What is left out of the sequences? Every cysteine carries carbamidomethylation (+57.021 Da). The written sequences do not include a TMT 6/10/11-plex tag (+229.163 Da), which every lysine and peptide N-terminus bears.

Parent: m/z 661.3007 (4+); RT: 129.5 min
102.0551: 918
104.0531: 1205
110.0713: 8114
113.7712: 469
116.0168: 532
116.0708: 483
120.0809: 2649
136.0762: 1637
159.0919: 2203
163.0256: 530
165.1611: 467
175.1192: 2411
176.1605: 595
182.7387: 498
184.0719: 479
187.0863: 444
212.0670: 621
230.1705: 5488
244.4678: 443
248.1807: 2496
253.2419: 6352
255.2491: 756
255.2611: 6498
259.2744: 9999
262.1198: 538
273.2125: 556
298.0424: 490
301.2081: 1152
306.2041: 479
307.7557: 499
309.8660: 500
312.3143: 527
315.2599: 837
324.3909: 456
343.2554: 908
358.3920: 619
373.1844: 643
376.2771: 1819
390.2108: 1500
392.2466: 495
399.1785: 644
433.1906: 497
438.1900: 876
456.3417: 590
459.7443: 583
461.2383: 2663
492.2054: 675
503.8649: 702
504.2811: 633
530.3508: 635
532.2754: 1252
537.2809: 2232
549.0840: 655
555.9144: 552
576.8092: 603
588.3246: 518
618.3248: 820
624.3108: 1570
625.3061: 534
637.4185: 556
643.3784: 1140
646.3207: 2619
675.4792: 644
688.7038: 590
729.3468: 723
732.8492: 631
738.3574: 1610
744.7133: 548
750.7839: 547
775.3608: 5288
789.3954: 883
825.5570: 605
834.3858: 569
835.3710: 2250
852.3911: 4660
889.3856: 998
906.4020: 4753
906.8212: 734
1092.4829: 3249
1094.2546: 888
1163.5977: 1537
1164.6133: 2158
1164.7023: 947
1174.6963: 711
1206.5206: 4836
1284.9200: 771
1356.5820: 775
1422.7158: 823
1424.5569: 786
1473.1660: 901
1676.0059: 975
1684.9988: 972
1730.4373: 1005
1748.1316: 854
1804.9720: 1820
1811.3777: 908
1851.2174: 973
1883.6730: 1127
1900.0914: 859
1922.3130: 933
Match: ACANEMWNHFNSVNNSFNTR, probability 99%
Modifications: only the fixed ones
Formula: C109[13C]4H165N34[15N]O35S2
Theoretical neutral mass: 2641.1753 Da
Share of listed intensity explained: 47%
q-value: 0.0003
Measured neutral mass: 2641.174 Da
Residues whose order the peaks leave open: H9-V13, N18-T19
Interpreted peaks:
102.0551 imm(E)
104.0531 imm(M)
110.0713 imm(H)
120.0809 imm(F)
159.0919 imm(W)
175.1192 y1+
230.1705 intact tag
262.1198 internal-FN
273.2125 a1+
301.2081 b1+
373.1844 y3-NH3+
390.2108 y3+
399.1785 internal-NHF
438.1900 internal-WNH
461.2383 b2+
504.2811 a3+
532.2754 b3+
537.2809 y4+
618.3248 a4+
624.3108 y5+
646.3207 b4+
738.3574 y6+
775.3608 b5+
834.3858 y7-H2O+
835.3710 y7-NH3+
852.3911 y7+
906.4020 b6+
1092.4829 b7+
1206.5206 b8+

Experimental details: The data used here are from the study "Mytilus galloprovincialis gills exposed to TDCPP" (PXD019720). Sample from Mytilus galloprovincialis. Digestion was done with trypsin. Instrument = LTQ Orbitrap Elite.